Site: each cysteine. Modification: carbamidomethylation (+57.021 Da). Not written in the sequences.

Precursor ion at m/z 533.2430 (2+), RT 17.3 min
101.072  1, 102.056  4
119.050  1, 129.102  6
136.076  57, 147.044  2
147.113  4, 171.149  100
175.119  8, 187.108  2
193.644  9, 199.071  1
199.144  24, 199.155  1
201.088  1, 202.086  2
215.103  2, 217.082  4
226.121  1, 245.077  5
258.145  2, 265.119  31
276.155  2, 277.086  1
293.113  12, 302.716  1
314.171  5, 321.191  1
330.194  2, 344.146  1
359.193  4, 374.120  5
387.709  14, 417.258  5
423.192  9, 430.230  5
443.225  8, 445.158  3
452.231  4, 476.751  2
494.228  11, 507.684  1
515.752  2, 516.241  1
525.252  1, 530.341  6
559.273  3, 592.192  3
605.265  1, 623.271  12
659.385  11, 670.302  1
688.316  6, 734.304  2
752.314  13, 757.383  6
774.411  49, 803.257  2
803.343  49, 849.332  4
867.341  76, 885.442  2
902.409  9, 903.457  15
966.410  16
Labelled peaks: 147.113 = y1 | 276.155 = y2 | 423.192 = y3 | 494.228 = y4 | 623.271 = y5 | 752.314 = y6 | 867.341 = y7 | 966.410 = y8 | 199.144 = b2 | 314.171 = b3 | 129.102 = y1-H2O | 258.145 = y2-H2O | 359.193 = y3-CH4SO | 430.230 = y4-CH4SO | 559.273 = y5-CH4SO | 605.265 = y5-H2O | 688.316 = y6-CH4SO | 734.304 = y6-H2O | 803.343 = y7-CH4SO | 849.332 = y7-H2O | 902.409 = y8-CH4SO | 171.149 = a2 | 187.108 = int. VD-CO | 201.088 = int. EA | 215.103 = int. VD | 217.082 = int. DE-CO | 245.077 = int. DE | 277.086 = int. M[Oxidation]E | 344.146 = int. VDE | 374.120 = int. DEE | 445.158 = int. DEEA | 102.056 = Imm-E
Top hit: VVDEEAM[Oxidation]EK, 0.99
Mods: oxidation on M7
Calculated monoisotopic mass: 1064.4696 Da
Intensity explained: 60%
Bond coverage: 8 of 8
Source protein: Bifunctional peptidase and (3S)-lysyl hydroxylase JMJD7 (JMJD7, P0C870)
Taxon: Homo sapiens
Neutral mass: 1064.471 Da

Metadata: Sample species: Homo sapiens. Experimental condition: material: saliva; clinical group: healthy; fraction: 1. Digest: trypsin. Fragmentation was carried out by HCD.